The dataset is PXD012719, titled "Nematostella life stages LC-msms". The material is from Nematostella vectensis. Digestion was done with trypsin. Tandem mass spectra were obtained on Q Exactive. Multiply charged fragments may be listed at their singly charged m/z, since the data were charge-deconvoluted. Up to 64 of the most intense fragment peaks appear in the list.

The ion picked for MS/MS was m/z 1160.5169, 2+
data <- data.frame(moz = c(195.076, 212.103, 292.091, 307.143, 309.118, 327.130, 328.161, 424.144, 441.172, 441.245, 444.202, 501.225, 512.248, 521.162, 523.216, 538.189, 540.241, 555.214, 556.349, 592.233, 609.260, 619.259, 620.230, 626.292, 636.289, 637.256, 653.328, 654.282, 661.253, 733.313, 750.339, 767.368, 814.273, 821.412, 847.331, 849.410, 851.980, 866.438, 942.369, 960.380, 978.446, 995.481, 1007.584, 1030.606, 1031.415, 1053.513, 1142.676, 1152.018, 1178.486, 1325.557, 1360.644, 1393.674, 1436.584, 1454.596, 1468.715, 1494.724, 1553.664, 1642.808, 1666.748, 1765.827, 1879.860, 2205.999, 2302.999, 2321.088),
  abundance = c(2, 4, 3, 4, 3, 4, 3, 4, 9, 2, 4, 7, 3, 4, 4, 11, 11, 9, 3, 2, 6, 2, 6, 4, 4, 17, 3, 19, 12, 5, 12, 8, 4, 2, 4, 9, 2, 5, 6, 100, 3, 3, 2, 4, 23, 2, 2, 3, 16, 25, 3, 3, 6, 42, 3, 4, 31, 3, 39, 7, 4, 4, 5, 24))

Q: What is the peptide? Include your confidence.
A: NPDNNVLVEFFAP(+15.99)WC(+57.02)GHC(+57.02)K
Posterior probability: 90%

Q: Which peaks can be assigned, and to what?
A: 307.143: y2 | 444.202: y3 | 501.225: y4 | 661.253: y5 | 847.331: y6 | 960.380: y7 | 1031.415: y8 | 1178.486: y9 | 1325.557: y10 | 1454.596: y11 | 1553.664: y12 | 1666.748: y13 | 1765.827: y14 | 1879.860: y15 | 2205.999: y18 | 212.103: b2 | 327.130: b3 | 441.172: b4 | 555.214: b5 | 654.282: b6 | 767.368: b7 | 866.438: b8 | 995.481: b9 | 1360.644: b12 | 1436.584: y11-H2O | 195.076: b2-NH3 | 309.118: b3-H2O | 424.144: b4-NH3 | 538.189: b5-NH3 | 637.256: b6-NH3 | 750.339: b7-NH3 | 849.410: b8-NH3 | 978.446: b9-NH3 | 626.292: a6 | 328.161: internal NNV | 441.245: internal NNVL | 540.241: internal PDNNV | 653.328: internal PDNNVL | 814.273: internal P(+15.99)WC(+57.02)GHC(+57.02)

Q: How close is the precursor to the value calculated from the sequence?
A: A theoretical m/z of 1160.5173 puts the error at -0.4 ppm.